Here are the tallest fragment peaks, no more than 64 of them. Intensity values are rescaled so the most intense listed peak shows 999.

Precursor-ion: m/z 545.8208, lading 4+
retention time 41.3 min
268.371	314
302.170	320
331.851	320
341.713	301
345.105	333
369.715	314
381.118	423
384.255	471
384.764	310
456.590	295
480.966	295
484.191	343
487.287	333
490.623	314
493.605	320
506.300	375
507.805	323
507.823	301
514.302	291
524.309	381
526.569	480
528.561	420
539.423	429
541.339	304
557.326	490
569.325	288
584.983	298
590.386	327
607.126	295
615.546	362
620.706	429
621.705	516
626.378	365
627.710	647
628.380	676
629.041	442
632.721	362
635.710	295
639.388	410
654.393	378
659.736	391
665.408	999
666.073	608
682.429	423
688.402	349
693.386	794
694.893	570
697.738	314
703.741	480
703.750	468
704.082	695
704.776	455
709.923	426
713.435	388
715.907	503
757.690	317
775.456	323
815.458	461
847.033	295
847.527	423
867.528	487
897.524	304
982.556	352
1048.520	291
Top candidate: ADLIRLIEELKAAEKGKPSV (high, 99%)
Calculated mass: 2179.2576 Da | Error: -1.6 ppm | Source protein: Protein OS-9 (Os9, Q8K2C7) | Residues: 362-381 | Protein's organism: Mus musculus | Observed mass: 2179.254 Da | Order not fixed by the main ion series: I4-L6, E8-L10, K11-A12, A13-K15, G16-K17, P18-S19
Fragment assignments:
268.371	314 <unassigned>
302.170	320 <y3>
331.851	320 <unassigned>
341.713	301 <b6++>
345.105	333 <unassigned>
369.715	314 <unassigned>
381.118	423 <unassigned>
384.255	471 <unassigned>
384.764	310 <unassigned>
456.590	295 <unassigned>
480.966	295 <unassigned>
484.191	343 <unassigned>
487.287	333 <y5>
490.623	314 <unassigned>
493.605	320 <unassigned>
506.300	375 <unassigned>
507.805	323 <y10++>
507.823	301 <unassigned>
514.302	291 <unassigned>
524.309	381 <unassigned>
526.569	480 <unassigned>
528.561	420 <unassigned>
539.423	429 <unassigned>
541.339	304 <unassigned>
557.326	490 <unassigned>
569.325	288 <unassigned>
584.983	298 <unassigned>
590.386	327 <unassigned>
607.126	295 <unassigned>
615.546	362 <unassigned>
620.706	429 <unassigned>
621.705	516 <unassigned>
626.378	365 <unassigned>
627.710	647 <y17+++>
628.380	676 <unassigned>
629.041	442 <unassigned>
632.721	362 <unassigned>
635.710	295 <unassigned>
639.388	410 <b11-NH3++>
654.393	378 <unassigned>
659.736	391 <unassigned>
665.408	999 <y18+++>
666.073	608 <unassigned>
682.429	423 <b6>
688.402	349 <b19+++>
693.386	794 <y13++>
694.893	570 <unassigned>
697.738	314 <unassigned>
703.741	480 <unassigned>
703.750	468 <y19+++>
704.082	695 <y19+++ isotope>
704.776	455 <unassigned>
709.923	426 <b13-H2O++>
713.435	388 <unassigned>
715.907	503 <unassigned>
757.690	317 <unassigned>
775.456	323 <unassigned>
815.458	461 <y8>
847.033	295 <unassigned>
847.527	423 <unassigned>
867.528	487 <unassigned>
897.524	304 <unassigned>
982.556	352 <unassigned>
1048.520	291 <unassigned>

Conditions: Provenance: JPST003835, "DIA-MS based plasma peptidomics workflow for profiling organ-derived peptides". Source species: Mus musculus. The study builds a DIA-MS peptidomics workflow for mouse plasma, using organ-derived peptides to make empirical spectral libraries. Peptide extracts from plasma and eleven organs were acquired by DDA and DIA, used to build libraries, and then applied to plasma DIA data. Experimental condition: material: pancreas; extract: endogenous peptide extract. Sample preparation did not include digestion with a protease. Data acquired on timsTOF HT.